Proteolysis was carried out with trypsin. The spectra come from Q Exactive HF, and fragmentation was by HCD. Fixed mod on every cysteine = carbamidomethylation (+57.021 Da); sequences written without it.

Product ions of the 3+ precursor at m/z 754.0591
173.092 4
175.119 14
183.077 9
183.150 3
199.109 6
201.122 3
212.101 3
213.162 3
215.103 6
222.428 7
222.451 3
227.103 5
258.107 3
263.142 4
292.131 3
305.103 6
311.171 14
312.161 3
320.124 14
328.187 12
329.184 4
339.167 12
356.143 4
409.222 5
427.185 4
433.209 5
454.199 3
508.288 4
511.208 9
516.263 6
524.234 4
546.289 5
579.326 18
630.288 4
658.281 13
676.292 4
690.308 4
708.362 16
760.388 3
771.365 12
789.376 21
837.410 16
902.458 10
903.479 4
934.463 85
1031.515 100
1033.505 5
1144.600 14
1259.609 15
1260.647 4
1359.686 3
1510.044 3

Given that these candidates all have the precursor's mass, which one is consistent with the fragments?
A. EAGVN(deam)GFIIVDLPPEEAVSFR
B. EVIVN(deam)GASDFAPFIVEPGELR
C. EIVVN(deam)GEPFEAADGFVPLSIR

EAGVN(deam)GFIIVDLPPEEAVSFR, labeled A.

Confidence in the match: confident, 98%
Assignments:
mz,ion
173.09,a2+
175.12,y1+
183.08,b2-H2O+
199.11,int(PE-CO)
213.16,int(IV)
215.10,int(VN(deam))
227.10,int(PE)
258.11,b3+
320.12,int(N(deam)GF)
328.19,int(IVD)
339.17,b4-H2O+
356.14,int(PEE)
409.22,y3+
427.19,int(PEEA)
433.21,int(N(deam)GFI)
454.20,b5-H2O+
508.29,y4+
511.21,b6-H2O+
516.26,y9++
524.23,int(PPEEA)
579.33,y5+
658.28,b7-H2O+
676.29,b7+
708.36,y6+
771.37,b8-H2O+
789.38,b8+
837.41,y7+
902.46,b9+
934.46,y8+
1031.52,y9+
1144.60,y10+
1259.61,y11+